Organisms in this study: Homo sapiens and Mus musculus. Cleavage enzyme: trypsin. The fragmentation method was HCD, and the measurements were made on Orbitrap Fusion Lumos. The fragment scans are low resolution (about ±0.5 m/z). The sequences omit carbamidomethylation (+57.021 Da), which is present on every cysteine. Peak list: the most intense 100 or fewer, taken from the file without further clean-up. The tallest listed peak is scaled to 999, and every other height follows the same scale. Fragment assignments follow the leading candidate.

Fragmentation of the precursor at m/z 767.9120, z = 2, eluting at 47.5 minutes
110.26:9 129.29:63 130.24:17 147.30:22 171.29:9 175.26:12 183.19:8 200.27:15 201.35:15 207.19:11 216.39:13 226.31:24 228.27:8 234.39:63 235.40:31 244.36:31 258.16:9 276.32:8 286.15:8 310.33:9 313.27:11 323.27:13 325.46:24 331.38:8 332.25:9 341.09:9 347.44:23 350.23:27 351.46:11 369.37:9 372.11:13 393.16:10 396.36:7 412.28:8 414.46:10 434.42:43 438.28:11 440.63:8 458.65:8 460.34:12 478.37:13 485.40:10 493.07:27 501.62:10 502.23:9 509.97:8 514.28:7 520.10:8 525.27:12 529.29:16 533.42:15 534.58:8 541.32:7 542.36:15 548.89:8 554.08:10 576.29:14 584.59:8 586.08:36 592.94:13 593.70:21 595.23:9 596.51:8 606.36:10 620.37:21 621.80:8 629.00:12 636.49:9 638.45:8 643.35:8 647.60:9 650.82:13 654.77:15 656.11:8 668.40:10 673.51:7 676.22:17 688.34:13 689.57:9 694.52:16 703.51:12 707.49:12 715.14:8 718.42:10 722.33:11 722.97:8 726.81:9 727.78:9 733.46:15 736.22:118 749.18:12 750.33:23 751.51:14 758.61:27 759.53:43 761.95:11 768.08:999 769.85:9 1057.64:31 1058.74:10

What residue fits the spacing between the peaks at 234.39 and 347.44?
A residue mass of 113.08, that of leucine or isoleucine (L/I), matches the observed gap of 113.05.

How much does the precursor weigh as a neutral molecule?
Taking the proton mass 1.00728 off the m/z and then multiplying by 2 gives 1533.809 Da.

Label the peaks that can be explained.
147.30 y1 +K, 234.39 y2 +S, 347.44 y3 +L, 434.42 y4 +S, 533.42 y5 +V, 620.37 y6 +S, 733.46 y7 +L, 1057.64 y10 +PLN, 593.70 y11^2 +K, 694.52 y13^2 +SD, 350.23 b3 +M[Oxidation]SD, 478.37 b4 +K, 688.34 b6 +PL, 129.29 y1-H2O, 332.25 b3-H2O, 460.34 b4-H2O, 207.19 a2, 1058.74 y10 13C

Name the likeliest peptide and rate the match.
M[Oxidation]SDKPLNLSVSLSK
P(correct): 99%